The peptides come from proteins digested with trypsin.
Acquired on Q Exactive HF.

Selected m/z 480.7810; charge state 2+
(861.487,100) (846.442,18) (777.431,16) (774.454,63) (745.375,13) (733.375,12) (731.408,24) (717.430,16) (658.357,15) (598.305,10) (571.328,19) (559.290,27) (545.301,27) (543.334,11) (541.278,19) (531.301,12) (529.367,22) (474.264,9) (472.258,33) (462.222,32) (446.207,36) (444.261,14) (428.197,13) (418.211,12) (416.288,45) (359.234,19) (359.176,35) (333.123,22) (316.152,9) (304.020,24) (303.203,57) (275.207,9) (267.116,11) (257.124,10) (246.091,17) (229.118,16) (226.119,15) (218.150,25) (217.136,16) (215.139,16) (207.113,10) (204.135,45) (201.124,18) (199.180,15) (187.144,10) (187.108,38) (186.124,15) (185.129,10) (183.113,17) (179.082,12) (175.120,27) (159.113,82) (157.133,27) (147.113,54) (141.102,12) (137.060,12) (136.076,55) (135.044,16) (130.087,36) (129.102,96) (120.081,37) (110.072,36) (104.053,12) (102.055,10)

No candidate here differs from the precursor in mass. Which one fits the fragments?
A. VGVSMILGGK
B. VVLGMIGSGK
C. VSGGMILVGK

Candidate C: VSGGMILVGK.

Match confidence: confident, 99%
Peaks accounted for: 147.113 is y1 +K, 204.135 is y2 +G, 303.203 is y3 +V, 416.288 is y4 +L, 529.367 is y5 +I, 717.430 is y7 +GM, 774.454 is y8 +G, 861.487 is y9 +S, 187.108 is b2 +VS, 658.357 is b7, 129.102 is y1-H2O, 130.087 is y1-NH3, 186.124 is y2-H2O, 226.119 is b3-H2O, 159.113 is a2, 246.091 is internal GGM, 333.123 is internal SGGM, 359.176 is internal GGMI, 104.053 is imm(M)